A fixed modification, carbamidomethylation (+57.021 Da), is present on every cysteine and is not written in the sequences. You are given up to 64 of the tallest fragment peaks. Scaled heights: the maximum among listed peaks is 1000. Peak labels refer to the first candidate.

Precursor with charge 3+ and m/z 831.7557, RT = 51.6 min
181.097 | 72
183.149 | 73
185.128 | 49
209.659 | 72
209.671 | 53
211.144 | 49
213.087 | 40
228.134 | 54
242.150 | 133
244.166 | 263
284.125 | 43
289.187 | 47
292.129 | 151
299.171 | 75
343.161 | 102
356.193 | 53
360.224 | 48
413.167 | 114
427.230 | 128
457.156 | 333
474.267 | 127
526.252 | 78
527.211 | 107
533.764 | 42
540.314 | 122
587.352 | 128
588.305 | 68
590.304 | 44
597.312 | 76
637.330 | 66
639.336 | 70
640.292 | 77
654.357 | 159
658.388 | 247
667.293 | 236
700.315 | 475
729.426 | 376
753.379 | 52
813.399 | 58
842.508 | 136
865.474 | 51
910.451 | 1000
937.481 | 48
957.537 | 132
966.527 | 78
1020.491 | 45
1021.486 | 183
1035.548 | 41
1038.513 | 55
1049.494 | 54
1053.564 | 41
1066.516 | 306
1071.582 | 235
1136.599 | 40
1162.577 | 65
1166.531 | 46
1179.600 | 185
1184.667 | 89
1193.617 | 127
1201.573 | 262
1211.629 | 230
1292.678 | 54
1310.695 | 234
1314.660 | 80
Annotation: 244.166 (y2 +PK), 700.315 (y6), 813.399 (y7 +L), 910.451 (y8 +P), 1038.513 (y9 +Q), 1201.573 (y10 +Y), 1314.660 (y11 +I), 242.150 (b2 +IQ), 356.193 (b3 +N), 427.230 (b4 +A), 540.314 (b5 +I), 654.357 (b6 +N), 937.481 (b9 +PDA), 1066.516 (b10 +E), 1179.600 (b11 +L), 1292.678 (b12 +I), 1020.491 (y9-H2O), 1021.486 (y9-NH3), 637.330 (b6-NH3), 1049.494 (b10-NH3), 1162.577 (b11-NH3), 183.149 (int PL-CO), 185.128 (int AI), 211.144 (int PL), 213.087 (int PD), 228.134 (int IN), 284.125 (int PDA), 292.129 (int YQ), 299.171 (int NAI), 413.167 (int PDAE), 457.156 (int PEDD), 526.252 (int PDAEL), 639.336 (int PDAELI), 667.293 (int PLPEDD)
Leading candidate: IQNAINPDAELIYQPLPEDDPK 99%
Modified residues: none
Error: +0.7 ppm
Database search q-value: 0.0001
Protein: UDP-glucuronate decarboxylase (rfbB, P74036)
Protein positions: 269-290
Precursor neutral mass: 2492.245 Da

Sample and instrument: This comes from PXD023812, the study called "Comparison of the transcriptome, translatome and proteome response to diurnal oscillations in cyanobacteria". The biological source of the sample is Synechocystis sp. PCC 6803 substr. GT-I. Experimental condition: strain: PCC 6803 substrain GT-I; material: cells; medium: BG-11; setting: turbidostat photobioreactor, artificial day-night light regime, 7% CO2. Protein digestion was performed with trypsin. Acquisition: HCD on Q Exactive HF.